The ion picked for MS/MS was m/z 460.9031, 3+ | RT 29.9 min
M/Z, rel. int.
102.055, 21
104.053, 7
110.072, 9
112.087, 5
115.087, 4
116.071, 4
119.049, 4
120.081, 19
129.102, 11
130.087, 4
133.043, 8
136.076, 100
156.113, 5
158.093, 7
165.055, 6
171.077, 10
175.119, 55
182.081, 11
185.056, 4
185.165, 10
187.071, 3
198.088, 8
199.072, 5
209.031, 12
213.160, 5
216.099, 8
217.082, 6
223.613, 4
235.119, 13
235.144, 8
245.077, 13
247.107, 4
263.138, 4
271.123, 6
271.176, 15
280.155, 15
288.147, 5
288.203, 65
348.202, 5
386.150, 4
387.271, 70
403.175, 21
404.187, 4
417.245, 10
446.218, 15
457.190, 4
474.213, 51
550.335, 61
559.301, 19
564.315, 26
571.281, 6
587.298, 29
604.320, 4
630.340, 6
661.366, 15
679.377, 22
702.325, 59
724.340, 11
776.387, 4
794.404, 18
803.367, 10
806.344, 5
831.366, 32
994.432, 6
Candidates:
1) MRDALDEYVIR (confidence 0.99)
Molecular formula: C59H97N17O19S; Theoretical neutral mass: 1379.6867 Da; Precursor error: +0.5 ppm; Intensity explained: 76%; Backbone bonds with an ion: 9 of 10; Observed mass: 1379.687 Da; Residues the ladder does not order: M1-R2
Peaks accounted for: 102.055: imm E; 104.053: imm M; 112.087: imm R-17; 136.076: imm Y; 158.093: y1-17; 175.119: y1; 185.165: internal VI-28; 187.071: internal DA; 213.160: internal VI; 217.082: internal DE-28; 235.144: internal YV-28; 245.077: internal DE; 263.138: internal YV; 271.123: b2-17; 271.176: y2-17; 288.147: b2; 288.203: y2; 386.150: b3-17; 387.271: y3; 403.175: b3; 446.218: a4; 457.190: b4-17; 474.213: b4; 550.335: y4; 559.301: a5; 587.298: b5; 661.366: y5-18; 679.377: y5; 702.325: b6; 776.387: y6-18; 794.404: y6; 803.367: a7; 831.366: b7; 994.432: b8

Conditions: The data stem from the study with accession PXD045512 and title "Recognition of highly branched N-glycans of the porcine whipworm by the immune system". Organism: Trichuris suis. The digesting enzyme was trypsin. Tandem mass spectra were obtained on Q Exactive.